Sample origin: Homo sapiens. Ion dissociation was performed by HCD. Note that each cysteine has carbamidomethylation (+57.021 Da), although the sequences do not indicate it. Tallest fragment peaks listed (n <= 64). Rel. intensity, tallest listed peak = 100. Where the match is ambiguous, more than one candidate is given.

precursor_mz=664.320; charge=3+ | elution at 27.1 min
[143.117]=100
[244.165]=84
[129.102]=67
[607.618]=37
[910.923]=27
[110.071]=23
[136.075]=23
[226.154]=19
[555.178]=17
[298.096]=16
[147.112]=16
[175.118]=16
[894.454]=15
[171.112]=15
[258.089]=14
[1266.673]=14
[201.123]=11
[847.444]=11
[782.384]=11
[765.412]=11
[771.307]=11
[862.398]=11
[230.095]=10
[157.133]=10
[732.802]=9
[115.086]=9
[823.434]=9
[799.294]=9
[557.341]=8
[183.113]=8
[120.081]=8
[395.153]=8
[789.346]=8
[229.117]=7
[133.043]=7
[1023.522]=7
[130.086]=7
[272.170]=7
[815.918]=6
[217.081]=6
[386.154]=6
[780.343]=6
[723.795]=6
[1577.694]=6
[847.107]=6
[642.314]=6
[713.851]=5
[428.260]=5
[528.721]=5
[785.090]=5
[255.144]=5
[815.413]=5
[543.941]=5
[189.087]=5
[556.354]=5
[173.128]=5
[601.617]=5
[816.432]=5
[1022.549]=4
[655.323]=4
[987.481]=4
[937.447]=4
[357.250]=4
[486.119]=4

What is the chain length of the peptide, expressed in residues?
The peptide has 17 residues.

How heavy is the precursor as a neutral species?
It is 1989.938 Da, since (m/z − 1.00728) × 3 gives that value.

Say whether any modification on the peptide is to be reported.
The answer is no.

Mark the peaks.
147.112 (y1 +K), 244.165 (y2 +P), 357.250 (y3 +L), 765.412 (y7), 894.454 (y8 +E), 1022.549 (y9 +K), 1266.673 (y11 +PF), 713.851 (y12^2+ +C), 782.384 (y13^2+ +H), 862.398 (y14^2+ +C), 910.923 (y15^2+ +P), 607.618 (y15^3+), 171.112 (b2 +GL), 129.102 (y1-H2O), 130.086 (y1-NH3), 226.154 (y2-H2O), 143.117 (a2), 173.128 (int. SL-CO), 183.113 (int. SL-H2O), 201.123 (int. SL), 230.095 (int. PC-CO), 258.089 (int. PC), 298.096 (int. CH), 555.178 (int. PCHC), 799.294 (int. PCHCPF), 110.071 (immonium H), 120.081 (immonium F), 133.043 (immonium C(cam)), 136.075 (immonium Y)

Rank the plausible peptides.
GLPCHCPFKEGTYSLPK (prob. 0.99)